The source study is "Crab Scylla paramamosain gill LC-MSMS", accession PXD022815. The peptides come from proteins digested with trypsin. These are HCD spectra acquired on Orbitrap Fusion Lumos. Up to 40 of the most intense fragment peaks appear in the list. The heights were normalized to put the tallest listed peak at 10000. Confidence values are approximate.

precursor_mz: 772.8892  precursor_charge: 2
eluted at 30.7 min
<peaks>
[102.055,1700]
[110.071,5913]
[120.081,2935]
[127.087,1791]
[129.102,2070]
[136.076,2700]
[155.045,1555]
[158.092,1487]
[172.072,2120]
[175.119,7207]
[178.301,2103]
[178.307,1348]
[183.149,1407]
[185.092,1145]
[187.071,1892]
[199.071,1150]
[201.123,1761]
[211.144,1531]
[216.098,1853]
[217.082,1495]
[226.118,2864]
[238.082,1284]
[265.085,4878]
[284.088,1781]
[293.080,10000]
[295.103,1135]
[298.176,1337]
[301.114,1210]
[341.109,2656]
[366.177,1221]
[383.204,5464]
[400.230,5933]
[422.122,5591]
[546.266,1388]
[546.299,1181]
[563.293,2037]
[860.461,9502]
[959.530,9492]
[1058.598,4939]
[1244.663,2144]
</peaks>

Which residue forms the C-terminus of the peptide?
R (arginine).

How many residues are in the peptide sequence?
Length: 14 residues.

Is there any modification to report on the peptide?
No.

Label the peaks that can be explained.
y1	175.12
y3	400.23
y4	563.29
y7	860.46
y8	959.53
y9	1058.60
y11	1244.66
b2	172.07
b3	301.11
y1-NH3	158.09
y3-NH3	383.20
y4-NH3	546.27
b2-NH3	155.05
b3-NH3	284.09
b4-NH3	341.11
PL-CO internal	183.15
SP internal	185.09
EG internal	187.07
PL internal	211.14
PQ internal	226.12
SPL internal	298.18
E immonium	102.06
Y immonium	136.08

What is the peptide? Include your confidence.
GNEGEVVSPLYPQR
ID confidence: almost certain

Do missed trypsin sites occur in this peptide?
Zero missed sites.

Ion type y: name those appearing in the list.
y1, y3, y4, y7, y8, y9 and y11.

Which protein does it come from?
Cubilin (O3P69_001286, A0AAW0URK2), residues 2615 to 2628.